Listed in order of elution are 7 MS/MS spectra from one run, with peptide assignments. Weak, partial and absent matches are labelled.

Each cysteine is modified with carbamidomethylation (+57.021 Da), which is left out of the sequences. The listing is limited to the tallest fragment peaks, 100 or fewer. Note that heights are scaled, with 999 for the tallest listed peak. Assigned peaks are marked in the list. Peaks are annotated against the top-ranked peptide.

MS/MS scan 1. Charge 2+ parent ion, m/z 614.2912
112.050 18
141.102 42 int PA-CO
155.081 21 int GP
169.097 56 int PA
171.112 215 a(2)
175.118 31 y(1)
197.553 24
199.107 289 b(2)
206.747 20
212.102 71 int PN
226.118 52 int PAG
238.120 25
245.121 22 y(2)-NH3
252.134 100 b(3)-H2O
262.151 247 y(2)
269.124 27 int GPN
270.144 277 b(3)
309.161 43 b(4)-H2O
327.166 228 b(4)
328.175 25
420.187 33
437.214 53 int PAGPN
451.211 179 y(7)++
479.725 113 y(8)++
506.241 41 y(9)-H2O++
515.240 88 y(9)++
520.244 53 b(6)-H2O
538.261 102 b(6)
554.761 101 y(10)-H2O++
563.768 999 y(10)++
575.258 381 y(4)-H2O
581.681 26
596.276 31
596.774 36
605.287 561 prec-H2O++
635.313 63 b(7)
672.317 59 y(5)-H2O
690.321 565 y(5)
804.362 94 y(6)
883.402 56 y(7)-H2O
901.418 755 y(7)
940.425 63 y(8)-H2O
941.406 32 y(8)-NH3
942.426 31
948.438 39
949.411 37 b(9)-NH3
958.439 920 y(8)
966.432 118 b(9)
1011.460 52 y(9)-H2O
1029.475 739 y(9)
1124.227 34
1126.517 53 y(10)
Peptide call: TPAGPNPW(ox)ESR (prob. 0.65); or TPAGPNP(ox)WESR (prob. 0.05); or anything else (prob. 0.30)
These differ only in where the modification sits.
Measured neutral mass: 1226.568 Da

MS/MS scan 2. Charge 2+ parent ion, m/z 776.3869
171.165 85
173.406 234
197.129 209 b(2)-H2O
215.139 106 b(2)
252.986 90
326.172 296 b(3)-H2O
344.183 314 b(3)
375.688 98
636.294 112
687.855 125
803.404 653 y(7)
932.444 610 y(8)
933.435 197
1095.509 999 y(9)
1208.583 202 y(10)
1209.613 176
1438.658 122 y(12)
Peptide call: ITQ(deam)IYEGTNQ(deam)VQR (prob. 0.35); or ITQ(deam)IYEGTN(deam)QVQR (prob. 0.30); or ITQ(deam)IYEGTNQVQ(deam)R (prob. 0.30)
These differ only in where the modification sits.
Source protein: Acyl-CoA dehydrogenase (acdA3, A0A0D8FWK1); Measured neutral mass: 1550.759 Da

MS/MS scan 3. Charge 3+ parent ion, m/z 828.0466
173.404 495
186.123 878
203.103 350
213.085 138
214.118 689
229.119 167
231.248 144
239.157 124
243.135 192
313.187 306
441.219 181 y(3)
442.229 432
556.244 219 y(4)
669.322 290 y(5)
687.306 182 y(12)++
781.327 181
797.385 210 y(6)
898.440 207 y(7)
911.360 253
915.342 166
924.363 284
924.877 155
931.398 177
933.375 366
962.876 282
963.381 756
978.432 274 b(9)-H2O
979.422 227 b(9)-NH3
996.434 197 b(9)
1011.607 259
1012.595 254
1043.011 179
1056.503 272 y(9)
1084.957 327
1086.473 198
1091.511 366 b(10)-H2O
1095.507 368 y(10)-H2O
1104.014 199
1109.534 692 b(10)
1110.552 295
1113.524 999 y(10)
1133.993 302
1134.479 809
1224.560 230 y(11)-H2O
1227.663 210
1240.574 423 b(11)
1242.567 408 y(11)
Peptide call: Q(deam)FGPDHVVDLMEGGTTQLDYMK (prob. 0.50); or anything else (prob. 0.50)
Measured neutral mass: 2481.118 Da

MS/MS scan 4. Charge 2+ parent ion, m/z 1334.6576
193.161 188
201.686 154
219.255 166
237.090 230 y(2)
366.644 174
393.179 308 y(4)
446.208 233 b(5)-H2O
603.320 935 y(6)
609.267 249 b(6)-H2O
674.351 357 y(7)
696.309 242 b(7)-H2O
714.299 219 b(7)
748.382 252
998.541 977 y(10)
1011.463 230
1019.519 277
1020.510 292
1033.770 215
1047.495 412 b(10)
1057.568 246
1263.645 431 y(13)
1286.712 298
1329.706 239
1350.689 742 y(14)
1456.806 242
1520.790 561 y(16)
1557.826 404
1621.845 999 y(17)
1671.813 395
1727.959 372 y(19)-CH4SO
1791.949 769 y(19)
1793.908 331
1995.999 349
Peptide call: FAGSTYSYGITGLSGAHPLNAPIVGM(ox)A (prob. 0.90)
Formula: C120H182N30O37S; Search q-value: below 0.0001; Source protein: SCP domain-containing protein (FEAC_26540, A0A0D8FR53); Measured neutral mass: 2667.301 Da

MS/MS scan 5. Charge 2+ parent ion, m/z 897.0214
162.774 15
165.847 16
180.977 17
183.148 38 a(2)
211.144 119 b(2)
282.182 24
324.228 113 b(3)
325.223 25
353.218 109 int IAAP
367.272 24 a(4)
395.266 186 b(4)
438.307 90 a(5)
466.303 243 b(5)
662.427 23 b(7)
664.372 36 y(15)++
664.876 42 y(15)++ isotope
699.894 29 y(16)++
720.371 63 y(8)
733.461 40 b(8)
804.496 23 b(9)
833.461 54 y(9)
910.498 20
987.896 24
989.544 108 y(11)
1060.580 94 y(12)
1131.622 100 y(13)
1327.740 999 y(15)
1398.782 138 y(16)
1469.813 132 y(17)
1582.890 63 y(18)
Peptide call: PIIAAPVAAGVLGGSMLGAK (prob. 0.90)
Formula: C81H141N21O22S; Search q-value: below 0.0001; Source protein: Probable membrane transporter protein (FEAC_19270, A0A0D8FVP8); Measured neutral mass: 1792.028 Da

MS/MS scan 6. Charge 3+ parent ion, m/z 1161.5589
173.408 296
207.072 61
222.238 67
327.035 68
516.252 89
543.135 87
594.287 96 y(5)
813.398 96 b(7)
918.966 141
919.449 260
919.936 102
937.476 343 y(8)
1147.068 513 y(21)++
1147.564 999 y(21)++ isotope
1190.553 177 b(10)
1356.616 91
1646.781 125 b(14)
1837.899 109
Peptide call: EN(deam)DLLNLYDVPPYVPNTQDSGSIPFVDFANK (prob. 0.30); or ENDLLN(deam)LYDVPPYVPNTQDSGSIPFVDFANK (prob. 0.25); or anything else (prob. 0.45)
These differ only in where the modification sits.
Measured neutral mass: 3481.655 Da

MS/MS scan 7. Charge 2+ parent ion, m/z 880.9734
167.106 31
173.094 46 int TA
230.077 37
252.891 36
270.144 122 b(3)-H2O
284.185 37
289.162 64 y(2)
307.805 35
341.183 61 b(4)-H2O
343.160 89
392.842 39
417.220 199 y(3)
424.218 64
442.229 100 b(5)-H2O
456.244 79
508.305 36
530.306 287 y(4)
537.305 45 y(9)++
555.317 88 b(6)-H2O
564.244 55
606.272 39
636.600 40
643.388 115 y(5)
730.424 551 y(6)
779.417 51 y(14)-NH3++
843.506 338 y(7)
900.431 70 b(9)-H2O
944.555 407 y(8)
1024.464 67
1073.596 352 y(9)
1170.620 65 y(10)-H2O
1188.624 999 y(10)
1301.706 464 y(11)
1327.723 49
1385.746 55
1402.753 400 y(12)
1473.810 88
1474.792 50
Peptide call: VSTATLN(deam)ETISIIQNR (prob. 0.99)
Formula: C74H129N21O28; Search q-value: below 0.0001; Source protein: Protein translocase subunit SecD (secD, A0A0D8FXC6); Measured neutral mass: 1759.932 Da

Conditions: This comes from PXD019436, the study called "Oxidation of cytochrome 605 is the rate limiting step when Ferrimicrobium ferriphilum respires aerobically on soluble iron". Sampled organism(s): Ferrimicrobium acidiphilum DSM 19497. Sample conditions: strain: DSM 19497; material: cells. The peptides come from proteins digested with trypsin. Run on Orbitrap Fusion, fragmented with HCD.